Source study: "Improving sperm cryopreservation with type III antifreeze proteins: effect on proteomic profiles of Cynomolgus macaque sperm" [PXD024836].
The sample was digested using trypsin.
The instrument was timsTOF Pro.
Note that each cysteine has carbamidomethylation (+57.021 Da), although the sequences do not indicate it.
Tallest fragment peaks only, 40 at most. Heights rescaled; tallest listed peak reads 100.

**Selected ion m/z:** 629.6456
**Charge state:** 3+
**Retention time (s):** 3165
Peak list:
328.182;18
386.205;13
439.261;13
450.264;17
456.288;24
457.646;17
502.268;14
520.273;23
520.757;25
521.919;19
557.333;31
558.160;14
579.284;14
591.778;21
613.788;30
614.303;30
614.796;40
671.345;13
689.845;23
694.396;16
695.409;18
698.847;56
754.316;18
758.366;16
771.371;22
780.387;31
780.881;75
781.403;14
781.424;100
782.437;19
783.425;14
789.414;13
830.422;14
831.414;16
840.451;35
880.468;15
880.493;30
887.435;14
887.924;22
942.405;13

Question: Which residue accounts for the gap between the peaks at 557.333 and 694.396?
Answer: The observed gap, 137.063, agrees with the residue mass of histidine (H), 137.059.

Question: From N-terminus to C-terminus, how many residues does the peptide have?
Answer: The peptide is 17 residues long.

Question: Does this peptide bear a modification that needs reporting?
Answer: No, none.

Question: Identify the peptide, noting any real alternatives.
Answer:
#1 LDVYGIADCVSHTPALR, probability 0.99

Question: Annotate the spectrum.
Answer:
* 456.288 = y(4)
* 557.333 = y(5) +T
* 694.396 = y(6) +H
* 781.424 = y(7) +S
* 880.493 = y(8) +V
* 520.757 = y(9)^2+ +C
* 613.788 = y(11)^2+ +AD
* 698.847 = y(13)^2+ +GI
* 780.387 = y(14)^2+ +Y
* 887.435 = y(16)^2+ +DV
* 328.182 = b(3) +LDV
* 439.261 = y(4)-17
* 689.845 = y(13)-18^2+
* 771.371 = y(14)-18^2+